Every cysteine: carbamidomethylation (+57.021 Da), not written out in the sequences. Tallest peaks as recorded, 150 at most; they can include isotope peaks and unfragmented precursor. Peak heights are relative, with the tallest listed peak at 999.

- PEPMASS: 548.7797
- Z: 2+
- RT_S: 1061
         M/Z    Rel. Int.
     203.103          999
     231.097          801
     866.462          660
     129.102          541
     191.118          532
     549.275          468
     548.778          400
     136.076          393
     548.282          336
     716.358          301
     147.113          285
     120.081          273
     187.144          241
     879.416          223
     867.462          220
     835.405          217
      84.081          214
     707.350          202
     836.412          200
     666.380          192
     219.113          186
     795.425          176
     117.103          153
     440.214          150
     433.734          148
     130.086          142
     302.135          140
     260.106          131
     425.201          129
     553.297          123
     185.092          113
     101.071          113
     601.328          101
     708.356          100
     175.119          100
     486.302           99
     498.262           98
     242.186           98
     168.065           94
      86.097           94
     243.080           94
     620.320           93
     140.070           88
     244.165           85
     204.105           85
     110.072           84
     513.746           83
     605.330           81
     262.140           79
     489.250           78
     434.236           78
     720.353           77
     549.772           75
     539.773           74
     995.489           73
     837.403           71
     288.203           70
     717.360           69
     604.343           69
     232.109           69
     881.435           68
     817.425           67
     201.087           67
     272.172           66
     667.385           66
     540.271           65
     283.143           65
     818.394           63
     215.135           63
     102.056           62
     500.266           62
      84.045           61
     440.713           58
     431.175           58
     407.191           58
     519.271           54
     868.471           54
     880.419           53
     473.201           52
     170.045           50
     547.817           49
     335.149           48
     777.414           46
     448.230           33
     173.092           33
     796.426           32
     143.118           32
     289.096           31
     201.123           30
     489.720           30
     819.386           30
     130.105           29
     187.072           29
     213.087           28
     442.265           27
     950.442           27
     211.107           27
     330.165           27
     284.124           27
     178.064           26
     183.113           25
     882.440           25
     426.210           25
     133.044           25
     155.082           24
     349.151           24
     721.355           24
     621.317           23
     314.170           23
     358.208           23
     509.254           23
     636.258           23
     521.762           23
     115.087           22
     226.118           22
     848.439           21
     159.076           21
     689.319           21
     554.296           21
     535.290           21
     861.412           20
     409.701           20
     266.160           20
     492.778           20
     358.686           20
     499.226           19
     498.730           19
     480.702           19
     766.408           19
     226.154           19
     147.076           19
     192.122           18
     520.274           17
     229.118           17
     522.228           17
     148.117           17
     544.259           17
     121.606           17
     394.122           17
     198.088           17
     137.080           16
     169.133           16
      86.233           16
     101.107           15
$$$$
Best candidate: TEAELKYDK (0.99)
Modified residues: none
Molecular formula: C48H77N11O18
Calculated monoisotopic mass: 1095.5448 Da
Precursor mass error: +0.0 ppm
Explained intensity: 54%
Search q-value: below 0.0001
From protein: Apolipophorins (100120378, A0A7M7G5E8)
Protein positions: 1287-1295
Labelled peaks: imm E-H2O = 84.045, imm K-NH3 = 84.081, imm L/I = 86.097, imm K = 101.107, imm E = 102.056, y1-H2O = 129.102, y1-NH3 = 130.086, y1-H2O+i = 130.105, imm Y = 136.076, imm Y+i = 137.080, y1 = 147.113, y1+i = 148.117, EA-CO internal = 173.092, EA internal = 201.087, a2 = 203.103, a2+i = 204.105, b2-H2O = 213.087, b2 = 231.097, LK internal = 242.186, y2 = 262.140, b3-H2O = 284.124, b3 = 302.135, AEL internal = 314.170, y3-H2O = 407.191, b7-NH3²⁺ = 409.701, y3 = 425.201, b4 = 431.175, y7²⁺ = 433.734, y7²⁺+i = 434.236, AELK internal = 442.265, y8-H2O²⁺ = 489.250, y8²⁺ = 498.262, LKYD internal = 520.274, y4-H2O = 535.290, p-H2O²⁺ = 539.773, p-H2O²⁺+i = 540.271, b5 = 544.259, p²⁺ = 548.778, p²⁺+i = 549.275, p²⁺+2i = 549.772, y4 = 553.297, y4+i = 554.296, y5 = 666.380, y5+i = 667.385, y6-H2O = 777.414, y6 = 795.425, y6+i = 796.426, b7-NH3 = 818.394, y7-H2O = 848.439, y7 = 866.462, y7+i = 867.462, y7+2i = 868.471, b8 = 950.442, y8 = 995.489
Probably co-isolated: VCQSTAICR (2+, m/z 547.76): y1 = 175.119, b2 = 260.106, y2 = 335.149, y3 = 448.230, y4 = 519.271, y5 = 620.320, y6 = 707.350, y7 = 835.405

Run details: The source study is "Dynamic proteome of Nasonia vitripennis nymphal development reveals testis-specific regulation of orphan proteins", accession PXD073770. Source species: Nasonia vitripennis. Enzymatic digestion was performed using trypsin. MS/MS acquired on Q Exactive HF.